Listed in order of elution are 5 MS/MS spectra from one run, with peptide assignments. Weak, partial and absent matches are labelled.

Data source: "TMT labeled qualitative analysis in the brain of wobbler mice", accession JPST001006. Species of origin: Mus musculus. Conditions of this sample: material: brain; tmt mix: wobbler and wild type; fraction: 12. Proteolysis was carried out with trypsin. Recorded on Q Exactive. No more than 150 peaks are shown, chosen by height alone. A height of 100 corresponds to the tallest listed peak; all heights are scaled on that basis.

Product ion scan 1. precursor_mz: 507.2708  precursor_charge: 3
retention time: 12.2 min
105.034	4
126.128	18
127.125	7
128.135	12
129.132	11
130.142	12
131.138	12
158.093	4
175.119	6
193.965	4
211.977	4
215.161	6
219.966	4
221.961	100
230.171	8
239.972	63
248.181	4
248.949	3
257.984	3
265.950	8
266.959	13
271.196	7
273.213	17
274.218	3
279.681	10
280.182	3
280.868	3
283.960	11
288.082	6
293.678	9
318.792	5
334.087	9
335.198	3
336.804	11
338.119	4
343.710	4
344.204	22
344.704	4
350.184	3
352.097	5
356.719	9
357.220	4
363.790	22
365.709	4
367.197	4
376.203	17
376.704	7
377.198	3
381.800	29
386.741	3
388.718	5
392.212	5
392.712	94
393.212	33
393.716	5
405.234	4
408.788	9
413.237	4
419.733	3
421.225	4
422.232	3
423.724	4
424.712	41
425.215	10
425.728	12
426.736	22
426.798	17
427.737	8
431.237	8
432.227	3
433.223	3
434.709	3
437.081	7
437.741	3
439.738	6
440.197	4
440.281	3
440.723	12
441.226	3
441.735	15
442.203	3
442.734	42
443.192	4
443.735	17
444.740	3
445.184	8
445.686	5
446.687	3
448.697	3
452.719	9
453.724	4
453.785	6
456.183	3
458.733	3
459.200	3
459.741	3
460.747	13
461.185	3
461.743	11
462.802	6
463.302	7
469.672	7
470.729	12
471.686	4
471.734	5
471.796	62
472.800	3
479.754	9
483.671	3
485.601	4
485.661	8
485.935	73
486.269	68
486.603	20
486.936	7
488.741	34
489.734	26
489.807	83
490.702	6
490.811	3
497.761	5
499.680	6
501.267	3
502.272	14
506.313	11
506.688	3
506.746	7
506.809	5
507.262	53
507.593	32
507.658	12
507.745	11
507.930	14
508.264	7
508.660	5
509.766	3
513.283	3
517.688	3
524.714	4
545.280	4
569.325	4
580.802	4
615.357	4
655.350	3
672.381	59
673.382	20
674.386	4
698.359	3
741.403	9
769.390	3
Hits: {"[TMT6plex]-RAEM[Oxidation]N[Deamidated]GLAAQGR": "65%"}
Identified fragments:
| m/z | ion |
|---|---|
| 485.935 | parent-CH4SO+++ |
| 486.269 | parent-CH4SO+++ iso1 |
| 672.381 | y7 |
| 424.712 | b5++ |
| 673.382 | y7 iso1 |
| 486.603 | parent-CH4SO+++ iso2 |
| 126.128 | reporter |
| 502.272 | y5 |
| 128.135 | reporter |
| 131.138 | reporter |
| 130.142 | reporter |
| 129.132 | reporter |
| 425.215 | b5++ iso1 |
| 293.678 | b3++ |
| 230.171 | cleaved tag |
| 431.237 | y4 |
| 127.125 | reporter |
| 486.936 | parent-CH4SO+++ iso3 |
| 175.119 | y1 |
| 674.386 | y7 iso2 |
| 545.280 | b8++ |
| 158.093 | y1-NH3 |
| 367.197 | b4++ |
| 580.802 | b9++ |
| 569.325 | b3-NH3 |
| 615.357 | y6 |
| 501.267 | parent-H2O+++ |
| 509.766 | b7++ |
| 440.281 | b2-NH3 |
| 655.350 | y7-NH3 |

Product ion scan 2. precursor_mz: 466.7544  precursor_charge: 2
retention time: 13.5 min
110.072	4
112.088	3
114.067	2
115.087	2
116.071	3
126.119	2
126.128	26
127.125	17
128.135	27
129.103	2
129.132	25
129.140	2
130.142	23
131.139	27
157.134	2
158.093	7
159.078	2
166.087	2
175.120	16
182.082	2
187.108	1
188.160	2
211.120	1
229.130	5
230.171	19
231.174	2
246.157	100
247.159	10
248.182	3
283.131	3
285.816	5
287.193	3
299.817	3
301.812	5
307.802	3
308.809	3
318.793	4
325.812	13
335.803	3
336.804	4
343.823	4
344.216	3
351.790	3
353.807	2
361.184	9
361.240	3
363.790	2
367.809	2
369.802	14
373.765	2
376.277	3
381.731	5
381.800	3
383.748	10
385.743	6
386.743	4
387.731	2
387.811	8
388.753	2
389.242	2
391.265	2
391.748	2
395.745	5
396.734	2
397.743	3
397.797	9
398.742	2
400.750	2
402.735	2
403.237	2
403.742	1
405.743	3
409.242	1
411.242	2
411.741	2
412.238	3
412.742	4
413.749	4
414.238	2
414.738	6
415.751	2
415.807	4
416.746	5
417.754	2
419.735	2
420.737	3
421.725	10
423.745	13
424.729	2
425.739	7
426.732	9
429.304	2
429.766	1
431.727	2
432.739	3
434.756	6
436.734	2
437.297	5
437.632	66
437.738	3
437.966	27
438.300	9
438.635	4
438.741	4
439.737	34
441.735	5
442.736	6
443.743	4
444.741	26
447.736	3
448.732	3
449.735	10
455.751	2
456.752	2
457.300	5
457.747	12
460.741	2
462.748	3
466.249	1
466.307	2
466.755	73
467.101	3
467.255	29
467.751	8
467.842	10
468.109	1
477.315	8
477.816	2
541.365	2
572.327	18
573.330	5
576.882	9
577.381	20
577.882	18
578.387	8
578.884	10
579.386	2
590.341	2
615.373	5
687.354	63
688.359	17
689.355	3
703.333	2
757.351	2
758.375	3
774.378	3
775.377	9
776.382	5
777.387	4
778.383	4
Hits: {"[TMT6plex]-GGLDN[Deamidated]AR": "99%"}
Identified fragments:
| m/z | ion |
|---|---|
| 246.157 | y2 |
| 466.755 | parent++ |
| 687.354 | b5 |
| 467.255 | parent++ iso1 |
| 128.135 | reporter |
| 131.139 | reporter |
| 126.128 | reporter |
| 129.132 | reporter |
| 130.142 | reporter |
| 230.171 | cleaved tag |
| 572.327 | b4 |
| 127.125 | reporter |
| 688.359 | b5 iso1 |
| 175.120 | y1 |
| 457.747 | parent-H2O++ |
| 247.159 | y2 iso1 |
| 361.184 | y3 |
| 158.093 | y1-NH3 |
| 573.330 | b4 iso1 |
| 229.130 | y2-NH3 |
| 457.300 | b3 |
| 112.088 | imm. R-NH3 |
| 287.193 | b1 |
| 344.216 | b2 |
| 429.304 | a3 |
| 129.140 | reporter |
| 126.119 | reporter |
| 231.174 | cleaved tag iso1 |

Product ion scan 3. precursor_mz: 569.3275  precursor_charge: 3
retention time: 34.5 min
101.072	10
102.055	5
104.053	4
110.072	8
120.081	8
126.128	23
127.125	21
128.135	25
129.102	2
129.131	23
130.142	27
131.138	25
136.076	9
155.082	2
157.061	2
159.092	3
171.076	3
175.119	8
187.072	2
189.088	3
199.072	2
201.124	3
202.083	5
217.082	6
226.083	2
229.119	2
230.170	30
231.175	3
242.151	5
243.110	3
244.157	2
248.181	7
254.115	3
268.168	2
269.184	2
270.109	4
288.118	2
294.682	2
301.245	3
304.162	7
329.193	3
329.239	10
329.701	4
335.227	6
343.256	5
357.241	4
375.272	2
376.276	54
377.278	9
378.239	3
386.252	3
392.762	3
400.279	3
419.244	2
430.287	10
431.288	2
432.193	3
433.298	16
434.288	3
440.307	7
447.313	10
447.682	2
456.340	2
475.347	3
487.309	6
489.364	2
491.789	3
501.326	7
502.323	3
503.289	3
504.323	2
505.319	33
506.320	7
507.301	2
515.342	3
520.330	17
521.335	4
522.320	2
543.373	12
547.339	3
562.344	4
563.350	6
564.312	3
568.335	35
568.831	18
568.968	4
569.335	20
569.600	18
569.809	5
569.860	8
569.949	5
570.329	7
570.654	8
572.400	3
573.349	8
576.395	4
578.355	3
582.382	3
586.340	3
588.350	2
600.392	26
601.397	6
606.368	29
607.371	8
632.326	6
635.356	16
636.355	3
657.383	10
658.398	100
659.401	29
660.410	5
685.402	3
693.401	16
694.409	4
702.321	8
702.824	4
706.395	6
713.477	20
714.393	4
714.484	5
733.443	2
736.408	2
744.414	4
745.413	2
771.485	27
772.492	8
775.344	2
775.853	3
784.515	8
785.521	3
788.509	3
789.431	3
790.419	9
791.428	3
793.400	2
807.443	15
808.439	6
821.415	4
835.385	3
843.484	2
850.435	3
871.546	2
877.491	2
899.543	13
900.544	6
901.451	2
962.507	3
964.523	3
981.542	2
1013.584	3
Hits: {"[TMT6plex]-VTLDLQNSTEK[TMT6plex]": "99%"}
Identified fragments:
| m/z | ion |
|---|---|
| 658.398 | b4 |
| 376.276 | y1 |
| 505.319 | y2 |
| 230.170 | cleaved tag |
| 606.368 | y3 |
| 659.401 | b4 iso1 |
| 130.142 | reporter |
| 771.485 | b5 |
| 131.138 | reporter |
| 128.135 | reporter |
| 126.128 | reporter |
| 129.131 | reporter |
| 127.125 | reporter |
| 693.401 | y4 |
| 807.443 | y5 |
| 899.543 | b6 |
| 543.373 | b3 |
| 101.072 | imm. Q |
| 430.287 | b2 |
| 329.239 | b1 |
| 377.278 | y1 iso1 |
| 790.419 | y5-NH3 |
| 772.492 | b5 iso1 |
| 607.371 | y3 iso1 |
| 506.320 | y2 iso1 |
| 900.544 | b6 iso1 |
| 808.439 | y5 iso1 |
| 487.309 | y2-H2O |
| 202.083 | int NS |
| 660.410 | b4 iso2 |
| 242.151 | int LQ |
| 102.055 | imm. E |
| 694.409 | y4 iso1 |
| 789.431 | y5-H2O |
| 201.124 | int LD-CO |
| 171.076 | int ST-H2O |
| 301.245 | a1 |
| 243.110 | int QN |
| 791.428 | y5-NH3 iso1 |
| 231.175 | cleaved tag iso1 |
| 189.088 | int ST |
| 1013.584 | b7 |
| 294.682 | y3-H2O++ |
| 871.546 | a6 |
| 244.157 | y2-H2O++ |
| 229.119 | int LD |
| 431.288 | b2 iso1 |

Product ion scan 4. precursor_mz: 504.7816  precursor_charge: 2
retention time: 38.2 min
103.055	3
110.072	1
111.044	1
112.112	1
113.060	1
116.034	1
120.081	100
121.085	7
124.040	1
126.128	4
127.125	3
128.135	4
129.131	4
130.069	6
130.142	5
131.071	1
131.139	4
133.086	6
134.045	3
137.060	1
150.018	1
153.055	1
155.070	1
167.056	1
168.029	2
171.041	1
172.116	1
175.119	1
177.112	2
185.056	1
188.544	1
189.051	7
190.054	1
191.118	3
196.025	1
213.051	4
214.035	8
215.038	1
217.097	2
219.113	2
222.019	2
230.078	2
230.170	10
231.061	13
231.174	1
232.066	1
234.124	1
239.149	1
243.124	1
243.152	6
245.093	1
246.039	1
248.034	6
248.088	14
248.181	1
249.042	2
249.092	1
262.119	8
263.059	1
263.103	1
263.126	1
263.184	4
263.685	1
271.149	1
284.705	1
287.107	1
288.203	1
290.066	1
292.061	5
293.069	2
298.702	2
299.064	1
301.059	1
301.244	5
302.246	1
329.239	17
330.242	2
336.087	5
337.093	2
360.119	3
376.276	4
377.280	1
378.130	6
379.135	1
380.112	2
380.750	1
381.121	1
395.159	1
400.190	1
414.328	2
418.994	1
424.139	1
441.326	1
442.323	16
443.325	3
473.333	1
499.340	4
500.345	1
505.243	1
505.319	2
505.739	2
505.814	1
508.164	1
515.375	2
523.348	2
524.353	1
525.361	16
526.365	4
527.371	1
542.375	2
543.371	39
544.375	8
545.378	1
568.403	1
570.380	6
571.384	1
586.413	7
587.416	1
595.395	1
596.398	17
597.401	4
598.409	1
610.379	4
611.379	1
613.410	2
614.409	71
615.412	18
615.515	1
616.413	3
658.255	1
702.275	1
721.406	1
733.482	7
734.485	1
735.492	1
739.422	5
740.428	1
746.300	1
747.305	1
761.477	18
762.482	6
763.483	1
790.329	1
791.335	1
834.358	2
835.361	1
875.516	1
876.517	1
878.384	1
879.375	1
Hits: {"[TMT6plex]-VITAFND": "99%"}
Identified fragments:
| m/z | ion |
|---|---|
| 120.081 | imm. F |
| 614.409 | b4 |
| 543.371 | b3 |
| 615.412 | b4 iso1 |
| 761.477 | b5 |
| 329.239 | b1 |
| 596.398 | b4-H2O |
| 525.361 | b3-H2O |
| 442.323 | b2 |
| 248.088 | y2 |
| 231.061 | y2-NH3 |
| 230.170 | cleaved tag |
| 544.375 | b3 iso1 |
| 262.119 | int FN |
| 586.413 | a4 |
| 733.482 | a5 |
| 121.085 | imm. F iso1 |
| 762.482 | b5 iso1 |
| 378.130 | y3-NH3 |
| 130.142 | reporter |
| 301.244 | a1 |
| 597.401 | b4-H2O iso1 |
| 129.131 | reporter |
| 126.128 | reporter |
| 131.139 | reporter |
| 128.135 | reporter |
| 526.365 | b3-H2O iso1 |
| 134.045 | y1 |
| 191.118 | int AF-CO |
| 616.413 | b4 iso2 |
| 443.325 | b2 iso1 |
| 127.125 | reporter |
| 414.328 | a2 |
| 230.078 | y2-H2O |
| 219.113 | int AF |
| 330.242 | b1 iso1 |
| 515.375 | a3 |
| 734.485 | a5 iso1 |
| 587.416 | a4 iso1 |
| 545.378 | b3 iso2 |
| 763.483 | b5 iso2 |
| 249.092 | y2 iso1 |
| 875.516 | b6 |
| 379.135 | y3-NH3 iso1 |
| 231.174 | cleaved tag iso1 |
| 232.066 | y2-NH3 iso1 |
| 395.159 | y3 |
| 876.517 | b6 iso1 |
| 598.409 | b4-H2O iso2 |
| 302.246 | a1 iso1 |
| 527.371 | b3-H2O iso2 |
| 116.034 | y1-H2O |
| 234.124 | int FN-CO |
| 735.492 | a5 iso2 |

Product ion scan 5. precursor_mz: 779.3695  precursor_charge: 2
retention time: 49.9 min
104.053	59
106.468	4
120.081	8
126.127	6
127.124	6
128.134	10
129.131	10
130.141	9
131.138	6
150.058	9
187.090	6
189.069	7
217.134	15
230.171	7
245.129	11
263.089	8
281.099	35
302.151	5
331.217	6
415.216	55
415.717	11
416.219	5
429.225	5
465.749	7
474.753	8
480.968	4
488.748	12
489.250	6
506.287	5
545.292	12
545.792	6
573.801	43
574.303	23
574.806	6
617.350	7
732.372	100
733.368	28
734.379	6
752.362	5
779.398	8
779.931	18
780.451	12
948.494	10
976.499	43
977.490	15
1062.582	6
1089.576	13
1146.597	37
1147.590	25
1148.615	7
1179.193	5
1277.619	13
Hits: {"[TMT6plex]-TGQTDPFLGMMM": "99%"}
Identified fragments:
| m/z | ion |
|---|---|
| 732.372 | b5 |
| 104.053 | imm. M |
| 976.499 | b7 |
| 1146.597 | b9 |
| 281.099 | y2 |
| 217.134 | int PF-CO |
| 1089.576 | b8 |
| 245.129 | int PF |
| 129.131 | reporter |
| 128.134 | reporter |
| 948.494 | a7 |
| 130.141 | reporter |
| 150.058 | y1 |
| 120.081 | imm. F |
| 263.089 | y2-H2O |
| 189.069 | int GM |
| 617.350 | b4 |
| 230.171 | cleaved tag |
| 126.127 | reporter |
| 331.217 | b1 |
| 131.138 | reporter |
| 127.124 | reporter |
| 302.151 | int LGM |